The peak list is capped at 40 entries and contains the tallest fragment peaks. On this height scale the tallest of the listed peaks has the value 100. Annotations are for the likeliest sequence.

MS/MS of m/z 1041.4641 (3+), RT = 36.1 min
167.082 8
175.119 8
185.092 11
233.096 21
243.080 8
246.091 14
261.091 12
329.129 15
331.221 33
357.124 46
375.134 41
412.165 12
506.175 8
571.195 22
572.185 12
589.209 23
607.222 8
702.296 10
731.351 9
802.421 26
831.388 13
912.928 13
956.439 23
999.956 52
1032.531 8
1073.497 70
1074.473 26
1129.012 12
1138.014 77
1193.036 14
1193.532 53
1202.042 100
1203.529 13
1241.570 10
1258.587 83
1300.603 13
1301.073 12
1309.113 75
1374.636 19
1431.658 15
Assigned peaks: y1 +R = 175.119, y2 +R = 331.221, y6 = 802.421, y12^2 = 731.351, y14^2 +AE = 831.388, y15^2 +Y = 912.928, y16^2 +S = 956.439, y17^2 +S = 999.956, y18^2 +F = 1073.497, y19^2 +E = 1138.014, y20^2 +Q = 1202.042, y21^2 +L = 1258.587, y22^2 +T = 1309.113, y23^2 +M = 1374.636, y24^2 +N = 1431.658, b2 +EM = 261.091, b3 +N = 375.134, b4 +M = 506.175, b5 +T = 607.222, y19-H2O^2 = 1129.012, y20-H2O^2 = 1193.036, y20-NH3^2 = 1193.532, y22-NH3^2 = 1300.603, b2-H2O = 243.080, b3-H2O = 357.124, b5-H2O = 589.209, b6-H2O = 702.296, a2 = 233.096, internal MN = 246.091
Top candidate: EMNMTLQEFSSYAETNTEVDNEIDRR
Reliability: 0.99
Modifications: none
Mass error: +3.2 ppm
Matched intensity: 86%
Backbone bonds with an ion: 15 of 25
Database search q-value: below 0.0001
From protein: Cytidylate kinase (cmk, Q6LZK1)
Taxon: Methanococcus maripaludis
Order taken from the database: E1-M2, A13-E14, T15-D20, N21-D24

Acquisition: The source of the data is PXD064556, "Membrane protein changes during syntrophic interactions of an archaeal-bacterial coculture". The study covers Nitratidesulfovibrio vulgaris str. Hildenborough and Methanococcus maripaludis S2. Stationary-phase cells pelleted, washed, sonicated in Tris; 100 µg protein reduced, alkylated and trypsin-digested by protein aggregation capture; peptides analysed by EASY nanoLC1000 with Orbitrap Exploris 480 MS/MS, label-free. Sample details: treatment: monoculture; material: whole cells; medium: CCMA medium, anaerobic, 37 °C; time: stationary phase. Proteolytic enzyme: trypsin. Mass spectrometer: Orbitrap Exploris 480. Fragmentation method: HCD.